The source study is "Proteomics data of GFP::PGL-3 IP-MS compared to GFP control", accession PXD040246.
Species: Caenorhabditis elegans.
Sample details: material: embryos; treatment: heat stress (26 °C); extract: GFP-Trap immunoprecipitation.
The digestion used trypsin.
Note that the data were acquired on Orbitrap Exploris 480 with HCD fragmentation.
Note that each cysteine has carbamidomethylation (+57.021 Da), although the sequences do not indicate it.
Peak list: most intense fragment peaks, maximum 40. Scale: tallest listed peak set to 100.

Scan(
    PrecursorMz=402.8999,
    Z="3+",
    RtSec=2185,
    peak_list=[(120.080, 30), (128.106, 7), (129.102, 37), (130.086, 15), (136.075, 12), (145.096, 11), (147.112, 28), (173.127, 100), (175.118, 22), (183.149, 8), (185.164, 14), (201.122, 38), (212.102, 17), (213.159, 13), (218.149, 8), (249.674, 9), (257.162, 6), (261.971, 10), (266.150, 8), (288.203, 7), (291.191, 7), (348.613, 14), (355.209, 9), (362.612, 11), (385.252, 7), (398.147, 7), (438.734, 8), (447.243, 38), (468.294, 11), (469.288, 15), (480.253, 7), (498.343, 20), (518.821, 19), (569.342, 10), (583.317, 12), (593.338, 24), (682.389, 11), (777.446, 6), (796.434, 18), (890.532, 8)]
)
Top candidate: SILPNVDIHAK
Certainty: 0.99
Close rivals: none
Calculated monoisotopic mass: 1205.6768 Da
Error: +0.9 ppm
Matched intensity: 53%
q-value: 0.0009
Protein's organism: Caenorhabditis elegans
Annotation: 129.102 is y1-H2O+, 130.086 is y1-NH3+, 147.112 is y1+, 173.127 is a2+, 201.122 is b2+, 212.102 is int. PN, 218.149 is y2+, 355.209 is y3+, 438.734 is y8-NH3++, 447.243 is y8++, 468.294 is y4+, 583.317 is y5+, 682.389 is y6+, 796.434 is y7+